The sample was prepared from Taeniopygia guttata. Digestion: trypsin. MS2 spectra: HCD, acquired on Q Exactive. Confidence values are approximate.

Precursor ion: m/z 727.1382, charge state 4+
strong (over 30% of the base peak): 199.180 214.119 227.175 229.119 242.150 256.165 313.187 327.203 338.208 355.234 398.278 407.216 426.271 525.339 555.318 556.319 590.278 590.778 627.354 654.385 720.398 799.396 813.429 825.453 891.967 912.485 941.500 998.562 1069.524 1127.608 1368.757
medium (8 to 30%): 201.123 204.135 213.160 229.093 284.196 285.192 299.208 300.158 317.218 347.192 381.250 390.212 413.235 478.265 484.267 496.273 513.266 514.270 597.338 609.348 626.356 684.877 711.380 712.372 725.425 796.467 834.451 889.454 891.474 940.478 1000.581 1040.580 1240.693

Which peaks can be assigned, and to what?
347.192: y3
597.338: y5
712.372: y6
799.396: y7
912.485: y8
1040.580: y9
1127.608: y10
1240.693: y11
1368.757: y13
684.877: y13^2
720.398: y14^2
834.451: y16^2
891.967: y17^2
941.500: y18^2
242.150: b3
313.187: b4
426.271: b5
525.339: b6
654.385: b7
725.425: b8
796.467: b9
711.380: y14-18^2
825.453: y16-18^2
285.192: a4
398.278: a5
201.123: internal LS
213.160: internal LV
214.119: internal NV
229.093: internal NN
229.119: internal VE
256.165: internal AAL
284.196: internal ALV
300.158: internal VEA
327.203: internal AAAL
355.234: internal AALV

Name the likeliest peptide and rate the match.
VAAALVEAANNVDDLAGALSKLSDLHAQ[+0.9840]K
Match probability: 0.95

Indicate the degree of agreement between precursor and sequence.
A theoretical m/z of 727.1371 puts the error at +1.5 ppm.

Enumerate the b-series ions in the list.
b3, b4, b5, b6, b7, b8 and b9.